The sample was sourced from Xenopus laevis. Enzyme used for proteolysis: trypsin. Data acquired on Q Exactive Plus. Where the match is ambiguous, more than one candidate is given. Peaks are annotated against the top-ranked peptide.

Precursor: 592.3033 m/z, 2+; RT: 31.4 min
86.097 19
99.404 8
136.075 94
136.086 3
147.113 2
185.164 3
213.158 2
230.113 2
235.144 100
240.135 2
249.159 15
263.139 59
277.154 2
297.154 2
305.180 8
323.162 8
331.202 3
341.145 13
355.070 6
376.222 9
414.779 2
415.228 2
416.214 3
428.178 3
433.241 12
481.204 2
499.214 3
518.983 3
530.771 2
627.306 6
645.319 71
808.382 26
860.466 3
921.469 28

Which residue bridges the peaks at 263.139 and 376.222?
The residue matching the gap of 113.083 is leucine or isoleucine (L/I), residue mass 113.084.

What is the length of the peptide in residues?
10 residues.

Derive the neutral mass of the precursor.
The m/z less the proton mass (1.00728), all multiplied by 2, is 1182.592 Da.

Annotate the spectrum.
imm. L/I at 86.097 | imm. Y at 136.075 | y1 at 147.113 | internal VL-CO at 185.164 | internal VL at 213.158 | a2 at 235.144 | internal LY-CO at 249.159 | b2 at 263.139 | internal LY at 277.154 | y3 at 305.180 | y6^2+ at 323.162 | internal PDQ at 341.145 | b3 at 376.222 | y4-H2O at 415.228 | y4-NH3 at 416.214 | internal PDQS at 428.178 | y4 at 433.241 | internal PDQSA at 499.214 | y6-H2O at 627.306 | y6 at 645.319 | y7 at 808.382 | y8 at 921.469

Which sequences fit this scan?
YVLYPDQSAK
Chance of being right: 99%